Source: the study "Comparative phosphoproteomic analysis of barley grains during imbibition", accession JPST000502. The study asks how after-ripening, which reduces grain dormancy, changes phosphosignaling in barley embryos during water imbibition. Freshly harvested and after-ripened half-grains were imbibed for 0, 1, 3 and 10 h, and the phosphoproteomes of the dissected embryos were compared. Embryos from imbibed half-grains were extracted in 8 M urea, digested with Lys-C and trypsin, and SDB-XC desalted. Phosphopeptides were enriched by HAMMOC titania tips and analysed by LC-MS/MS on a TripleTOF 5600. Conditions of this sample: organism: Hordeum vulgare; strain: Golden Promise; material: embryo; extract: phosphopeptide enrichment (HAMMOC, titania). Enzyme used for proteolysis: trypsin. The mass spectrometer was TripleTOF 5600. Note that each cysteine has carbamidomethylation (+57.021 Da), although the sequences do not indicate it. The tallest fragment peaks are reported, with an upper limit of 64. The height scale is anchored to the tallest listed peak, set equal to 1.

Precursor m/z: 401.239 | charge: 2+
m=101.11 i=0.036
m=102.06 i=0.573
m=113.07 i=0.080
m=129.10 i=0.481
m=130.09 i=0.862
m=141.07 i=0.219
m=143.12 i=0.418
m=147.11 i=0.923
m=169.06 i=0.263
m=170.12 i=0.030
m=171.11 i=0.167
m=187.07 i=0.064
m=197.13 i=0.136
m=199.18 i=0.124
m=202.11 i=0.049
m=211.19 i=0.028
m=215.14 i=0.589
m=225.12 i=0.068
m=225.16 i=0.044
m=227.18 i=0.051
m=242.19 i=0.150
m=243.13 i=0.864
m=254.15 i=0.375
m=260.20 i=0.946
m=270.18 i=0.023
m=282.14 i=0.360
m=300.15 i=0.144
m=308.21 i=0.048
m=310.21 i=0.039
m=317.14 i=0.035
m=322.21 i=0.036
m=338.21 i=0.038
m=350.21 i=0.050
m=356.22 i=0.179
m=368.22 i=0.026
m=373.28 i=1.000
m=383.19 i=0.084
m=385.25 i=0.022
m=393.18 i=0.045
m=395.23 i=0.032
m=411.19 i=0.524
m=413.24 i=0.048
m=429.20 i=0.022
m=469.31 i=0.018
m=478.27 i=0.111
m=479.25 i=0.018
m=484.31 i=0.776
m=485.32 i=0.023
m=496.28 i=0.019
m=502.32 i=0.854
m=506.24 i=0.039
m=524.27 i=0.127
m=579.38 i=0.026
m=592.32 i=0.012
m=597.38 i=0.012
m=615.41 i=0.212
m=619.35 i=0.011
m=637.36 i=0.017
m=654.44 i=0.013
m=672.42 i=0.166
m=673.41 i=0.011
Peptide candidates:
* EGLELLK 0.99
PTMs: none
Share of listed intensity explained: 86%
Bond coverage: 6 of 6
Neutral mass: 800.463 Da
Fragment matches: 147.11 -> y1, 260.20 -> y2, 373.28 -> y3, 502.32 -> y4, 615.41 -> y5, 308.21 -> y5++, 672.42 -> y6, 187.07 -> b2, 300.15 -> b3, 429.20 -> b4, 129.10 -> y1-H2O, 130.09 -> y1-NH3, 242.19 -> y2-H2O, 484.31 -> y4-H2O, 169.06 -> b2-H2O, 282.14 -> b3-H2O, 411.19 -> b4-H2O, 524.27 -> b5-H2O, 637.36 -> b6-H2O, 102.06 -> a1, 143.12 -> int. GL-CO, 171.11 -> int. GL, 199.18 -> int. LL-CO, 215.14 -> int. LE-CO, 227.18 -> int. LL, 243.13 -> int. LE, 338.21 -> int. LEL-H2O, 356.22 -> int. LEL, 413.24 -> int. GLEL